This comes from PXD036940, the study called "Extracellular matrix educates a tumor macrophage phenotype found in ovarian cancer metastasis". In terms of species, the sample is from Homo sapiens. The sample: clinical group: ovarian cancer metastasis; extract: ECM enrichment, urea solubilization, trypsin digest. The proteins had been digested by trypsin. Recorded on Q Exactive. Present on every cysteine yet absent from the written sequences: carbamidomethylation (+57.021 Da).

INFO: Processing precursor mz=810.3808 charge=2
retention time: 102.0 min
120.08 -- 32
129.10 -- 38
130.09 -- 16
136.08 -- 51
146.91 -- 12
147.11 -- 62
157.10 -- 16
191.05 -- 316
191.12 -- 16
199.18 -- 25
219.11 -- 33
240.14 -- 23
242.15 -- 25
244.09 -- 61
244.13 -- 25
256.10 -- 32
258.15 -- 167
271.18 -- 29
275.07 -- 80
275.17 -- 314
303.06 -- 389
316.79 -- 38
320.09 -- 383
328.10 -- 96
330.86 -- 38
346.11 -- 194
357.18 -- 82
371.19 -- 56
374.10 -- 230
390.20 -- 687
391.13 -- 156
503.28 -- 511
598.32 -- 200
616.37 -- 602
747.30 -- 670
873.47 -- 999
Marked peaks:
129.10: y1-H2O
130.09: y1-NH3
147.11: y1
191.05: b1
242.15: internal QL
244.09: internal EN
256.10: b2-CH4SO
258.15: y2-NH3
275.17: y2
320.09: b2
357.18: internal ENL
371.19: internal LEQ
390.20: y3
391.13: b3
503.28: y4
616.37: y5
747.30: b6
873.47: y7
Proposed peptide: [Carbamyl]-M[Oxidation]EAENLEQLIDQK
Probability: 90%
Modifications: carbamylation on the N-terminus and oxidation on M1 | Monoisotopic mass: 1618.7509 Da | Error: -2.3 ppm | Backbone bonds with an ion: 9 of 12 | Observed mass: 1618.747 Da